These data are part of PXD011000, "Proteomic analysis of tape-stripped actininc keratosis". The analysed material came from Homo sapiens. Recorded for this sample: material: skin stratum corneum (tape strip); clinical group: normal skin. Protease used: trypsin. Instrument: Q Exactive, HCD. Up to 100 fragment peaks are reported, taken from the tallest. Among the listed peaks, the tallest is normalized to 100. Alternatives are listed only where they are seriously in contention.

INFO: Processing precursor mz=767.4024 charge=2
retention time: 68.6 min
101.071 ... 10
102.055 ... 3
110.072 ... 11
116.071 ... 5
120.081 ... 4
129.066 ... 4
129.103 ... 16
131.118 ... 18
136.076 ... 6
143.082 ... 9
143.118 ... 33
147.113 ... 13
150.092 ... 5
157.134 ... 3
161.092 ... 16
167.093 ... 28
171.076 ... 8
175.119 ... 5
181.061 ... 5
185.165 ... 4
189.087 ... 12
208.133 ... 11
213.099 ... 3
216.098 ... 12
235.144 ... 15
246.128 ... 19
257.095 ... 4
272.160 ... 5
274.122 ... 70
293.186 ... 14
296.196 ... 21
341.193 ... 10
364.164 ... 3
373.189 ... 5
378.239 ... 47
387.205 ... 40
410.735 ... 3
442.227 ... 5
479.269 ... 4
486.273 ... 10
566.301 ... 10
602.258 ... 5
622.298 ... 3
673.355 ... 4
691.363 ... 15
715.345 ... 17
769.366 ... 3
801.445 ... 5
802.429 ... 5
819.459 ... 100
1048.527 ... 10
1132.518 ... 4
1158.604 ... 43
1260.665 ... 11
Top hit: IC[+57.0215]LVNDPRPQH[+57.0215]K
Assignment confidence: 90%
Modifications: carbamidomethylation on C2 and carbamidomethylation on H11
Chemical formula: C65H108N22O19S
Precursor error: +1.3 ppm
Intensity explained: 48%
Bonds covered: 7 of 11
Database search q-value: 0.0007
Observed mass: 1532.790 Da
Residues the ladder does not order: I1-C2, N5-D6, P7-R8, P9-Q10
Marked peaks:
y1: 147.113
y2: 341.193
y4: 566.301
y6: 819.459
y8: 1048.527
b2: 274.122
b3: 387.205
b4: 486.273
b6: 715.345
y1-18: 129.103
y6-17: 802.429
a2: 246.128
internal-C[+57.0215]LV: 373.189
internal-LVND: 442.227
internal-PRPQ: 479.269
internal-PRPQH[+57.0215]: 673.355
imm. Q: 101.071
imm. H: 110.072